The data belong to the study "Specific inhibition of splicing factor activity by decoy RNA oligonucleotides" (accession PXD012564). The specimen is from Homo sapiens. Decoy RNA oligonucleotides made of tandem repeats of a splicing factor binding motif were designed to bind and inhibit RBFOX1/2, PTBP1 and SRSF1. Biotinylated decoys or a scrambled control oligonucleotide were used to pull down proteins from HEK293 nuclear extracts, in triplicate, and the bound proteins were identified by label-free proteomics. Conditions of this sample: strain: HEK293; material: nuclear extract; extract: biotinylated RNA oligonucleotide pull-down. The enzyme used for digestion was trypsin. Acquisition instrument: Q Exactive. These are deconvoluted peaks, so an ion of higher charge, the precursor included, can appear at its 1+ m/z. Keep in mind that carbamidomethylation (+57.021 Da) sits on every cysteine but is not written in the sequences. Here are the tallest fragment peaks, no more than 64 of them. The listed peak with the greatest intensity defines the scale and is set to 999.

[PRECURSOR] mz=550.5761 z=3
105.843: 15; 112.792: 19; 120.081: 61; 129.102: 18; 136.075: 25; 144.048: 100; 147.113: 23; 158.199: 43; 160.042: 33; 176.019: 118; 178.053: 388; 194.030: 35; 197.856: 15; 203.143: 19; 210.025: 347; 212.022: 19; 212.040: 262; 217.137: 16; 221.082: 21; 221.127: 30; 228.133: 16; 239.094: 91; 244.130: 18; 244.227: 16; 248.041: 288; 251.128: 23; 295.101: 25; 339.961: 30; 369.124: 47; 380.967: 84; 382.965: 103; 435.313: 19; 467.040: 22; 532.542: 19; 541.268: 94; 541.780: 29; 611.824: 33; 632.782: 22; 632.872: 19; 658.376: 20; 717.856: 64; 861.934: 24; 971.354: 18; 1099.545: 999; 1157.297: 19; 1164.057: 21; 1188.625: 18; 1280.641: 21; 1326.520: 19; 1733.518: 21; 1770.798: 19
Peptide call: KDVCISTDDDCPPK
Confidence: 60%
Neutral mass: 1648.706 Da
Identified fragments: y1-H2O = 129.102; y1 = 147.113; b2 = 244.130; y4²⁺ = 251.128